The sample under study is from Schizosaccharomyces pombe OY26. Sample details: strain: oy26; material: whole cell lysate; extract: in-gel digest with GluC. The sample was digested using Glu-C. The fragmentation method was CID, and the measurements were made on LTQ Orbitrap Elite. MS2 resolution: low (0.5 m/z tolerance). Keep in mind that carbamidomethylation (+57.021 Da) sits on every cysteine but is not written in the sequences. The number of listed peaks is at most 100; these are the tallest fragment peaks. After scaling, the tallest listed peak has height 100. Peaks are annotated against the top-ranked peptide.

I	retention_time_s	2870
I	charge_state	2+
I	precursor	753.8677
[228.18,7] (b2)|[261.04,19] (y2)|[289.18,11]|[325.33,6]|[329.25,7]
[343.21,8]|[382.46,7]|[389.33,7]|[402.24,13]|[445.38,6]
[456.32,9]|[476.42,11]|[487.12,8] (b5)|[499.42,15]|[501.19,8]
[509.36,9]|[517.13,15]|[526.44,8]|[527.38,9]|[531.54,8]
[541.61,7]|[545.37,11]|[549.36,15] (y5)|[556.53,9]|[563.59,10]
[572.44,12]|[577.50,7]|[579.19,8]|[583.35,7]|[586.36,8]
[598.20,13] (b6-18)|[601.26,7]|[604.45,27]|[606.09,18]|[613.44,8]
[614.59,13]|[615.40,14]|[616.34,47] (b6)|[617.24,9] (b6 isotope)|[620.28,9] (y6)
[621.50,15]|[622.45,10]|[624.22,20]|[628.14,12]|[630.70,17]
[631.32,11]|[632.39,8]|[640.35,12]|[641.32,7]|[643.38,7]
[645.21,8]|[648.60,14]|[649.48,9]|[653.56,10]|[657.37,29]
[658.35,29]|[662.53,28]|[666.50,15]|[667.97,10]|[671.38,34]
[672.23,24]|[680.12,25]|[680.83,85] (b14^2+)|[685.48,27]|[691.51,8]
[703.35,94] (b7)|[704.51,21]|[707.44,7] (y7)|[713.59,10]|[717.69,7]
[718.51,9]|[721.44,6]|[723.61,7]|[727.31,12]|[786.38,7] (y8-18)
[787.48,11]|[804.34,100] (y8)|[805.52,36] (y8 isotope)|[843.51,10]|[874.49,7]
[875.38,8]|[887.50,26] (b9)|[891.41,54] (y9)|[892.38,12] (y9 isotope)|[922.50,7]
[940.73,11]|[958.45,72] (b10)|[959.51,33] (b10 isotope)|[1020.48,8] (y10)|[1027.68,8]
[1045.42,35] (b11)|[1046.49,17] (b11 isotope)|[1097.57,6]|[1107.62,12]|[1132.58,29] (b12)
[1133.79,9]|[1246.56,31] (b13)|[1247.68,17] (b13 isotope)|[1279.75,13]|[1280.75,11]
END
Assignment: VKATSESPSASSNLE (high)
Explained intensity: 47%; Protein match: Actin cytoskeleton-regulatory complex protein pan1 (pan1, Q10172); Protein positions: 1213-1227; Taxon: Schizosaccharomyces pombe; Observed mass: 1505.721 Da; Stretches of unproven order: V1-K2, A3-S5